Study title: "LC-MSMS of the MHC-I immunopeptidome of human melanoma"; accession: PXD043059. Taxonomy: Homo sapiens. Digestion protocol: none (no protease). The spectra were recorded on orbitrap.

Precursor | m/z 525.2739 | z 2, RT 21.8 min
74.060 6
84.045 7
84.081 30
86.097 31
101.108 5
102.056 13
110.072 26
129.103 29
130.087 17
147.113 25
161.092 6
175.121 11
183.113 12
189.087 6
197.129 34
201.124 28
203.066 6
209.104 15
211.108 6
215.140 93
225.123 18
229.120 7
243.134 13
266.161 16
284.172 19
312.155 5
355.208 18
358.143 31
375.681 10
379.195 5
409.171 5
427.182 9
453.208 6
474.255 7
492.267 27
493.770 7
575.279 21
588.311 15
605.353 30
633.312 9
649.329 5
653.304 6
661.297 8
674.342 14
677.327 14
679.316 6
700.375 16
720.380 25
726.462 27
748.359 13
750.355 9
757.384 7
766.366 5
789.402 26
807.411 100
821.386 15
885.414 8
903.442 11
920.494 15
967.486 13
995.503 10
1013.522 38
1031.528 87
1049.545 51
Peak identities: {"immonium E-H2O": 84.045, "immonium K-NH3": 84.081, "immonium L/I": 86.097, "immonium K": 101.108, "a1": 102.056, "immonium H": 110.072, "y1-H2O": 129.103, "y1-NH3": 130.087, "y1": 147.113, "LS-H2O internal": 183.113, "LS internal": 201.124, "SD internal": 203.066, "HA internal": 209.104, "a2": 215.140, "b2-H2O": 225.123, "DL internal": 229.120, "b2": 243.134, "y2-H2O": 266.161, "y2": 284.172, "b3-H2O": 312.155, "y3": 355.208, "b4-H2O": 427.182, "SDLH internal": 453.208, "y4-H2O": 474.255, "y4": 492.267, "y5": 605.353, "b6-H2O": 677.327, "y6": 720.380, "b7-H2O": 748.359, "b7": 766.366, "y7-H2O": 789.402, "y7": 807.411, "b8-H2O": 885.414, "b8": 903.442, "y8": 920.494, "prec": 1049.545}
Possible peptides:
- ELSDLHAHK (prob. 0.99)
Modifications: none
Precursor error: +2.9 ppm
Share of listed intensity explained: 64%
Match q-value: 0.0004
From protein: Hemoglobin subunit alpha (HBA, P01966)
Protein's organism: Bos taurus